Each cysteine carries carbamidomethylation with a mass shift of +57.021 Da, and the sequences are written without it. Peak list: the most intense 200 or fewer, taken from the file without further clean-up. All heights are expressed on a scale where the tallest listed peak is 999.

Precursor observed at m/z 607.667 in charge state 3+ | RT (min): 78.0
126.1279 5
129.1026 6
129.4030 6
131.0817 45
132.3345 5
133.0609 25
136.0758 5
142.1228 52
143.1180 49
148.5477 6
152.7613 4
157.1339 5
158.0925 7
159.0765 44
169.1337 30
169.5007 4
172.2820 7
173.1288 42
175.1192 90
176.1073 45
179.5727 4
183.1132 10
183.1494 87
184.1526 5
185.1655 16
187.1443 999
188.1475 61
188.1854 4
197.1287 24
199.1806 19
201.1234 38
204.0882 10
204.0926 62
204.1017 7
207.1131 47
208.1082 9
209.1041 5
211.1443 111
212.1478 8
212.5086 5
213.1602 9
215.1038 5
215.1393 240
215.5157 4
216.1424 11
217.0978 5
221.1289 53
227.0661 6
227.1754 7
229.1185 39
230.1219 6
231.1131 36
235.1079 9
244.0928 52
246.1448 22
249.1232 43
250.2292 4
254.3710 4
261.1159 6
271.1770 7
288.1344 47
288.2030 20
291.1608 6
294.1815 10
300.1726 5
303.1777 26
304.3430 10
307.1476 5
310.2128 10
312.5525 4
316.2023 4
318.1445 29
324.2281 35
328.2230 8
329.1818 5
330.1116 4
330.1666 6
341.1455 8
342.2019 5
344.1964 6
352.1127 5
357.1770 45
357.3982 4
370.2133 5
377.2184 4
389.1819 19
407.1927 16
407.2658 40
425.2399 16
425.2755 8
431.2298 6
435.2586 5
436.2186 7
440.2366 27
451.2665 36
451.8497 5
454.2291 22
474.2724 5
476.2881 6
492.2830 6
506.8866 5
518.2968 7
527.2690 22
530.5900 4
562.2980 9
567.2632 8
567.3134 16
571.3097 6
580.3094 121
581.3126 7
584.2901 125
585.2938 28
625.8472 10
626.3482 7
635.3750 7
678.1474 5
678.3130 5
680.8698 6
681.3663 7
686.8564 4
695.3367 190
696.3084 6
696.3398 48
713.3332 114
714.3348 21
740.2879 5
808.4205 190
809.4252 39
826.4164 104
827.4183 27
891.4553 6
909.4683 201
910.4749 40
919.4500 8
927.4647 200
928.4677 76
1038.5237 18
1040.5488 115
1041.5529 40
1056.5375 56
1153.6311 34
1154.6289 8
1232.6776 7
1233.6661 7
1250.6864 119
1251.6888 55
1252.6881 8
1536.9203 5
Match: TILDQPLLTLEGSHQR, very strong
PTMs: none
Elemental formula: C79H133N23O26
Calculated mass: 1819.9792 Da
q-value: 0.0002
Precursor neutral mass: 1819.979 Da
Interpreted peaks: 187.1443 a2, 215.1393 b2, 927.4647 y8, 584.2901 y5, 1250.6864 y11, 1040.5488 y9, 713.3332 y6, 211.1443 int PL, 826.4164 y7, 175.1192 y1, 183.1494 int PL-28, 928.4677 y8+i, 188.1475 a2+i, 1251.6888 y11+i, 244.0928 int DQ, 357.1770 int LDQ, 1041.5529 y9+i, 229.1185 int LD, 201.1234 int LD-28, 324.2281 int PLL, 1153.6311 y10, 585.2938 y5+i, 827.4183 y7+i, 440.2366 y3, 303.1777 y2, 197.1287 b2-18, 527.2690 y4, 454.2291 int LDQP, 714.3348 y6+i, 199.1806 int IL-28, 425.2399 b4-18, 216.1424 b2+i, 310.2128 b3-18, 625.8472 y11^2, 1252.6881 y11+2i, 1154.6289 y10+i, 341.1455 int DQP, 212.1478 int PL+i, 425.2755 int PLLT, 328.2230 b3, 567.2632 y5-17, 1233.6661 y11-17, 227.1754 int IL, 626.3482 y11^2+i, 1232.6776 y11-18, 681.3663 y12-17^2, 158.0925 y1-17, 571.3097 b5, 680.8698 y12-18^2, 230.1219 int LD+i, 696.3084 y6-17, 184.1526 int PL-28+i, 342.2019 int ILD

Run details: The peptides come from proteins digested with trypsin. The instrument in this experiment was Q Exactive.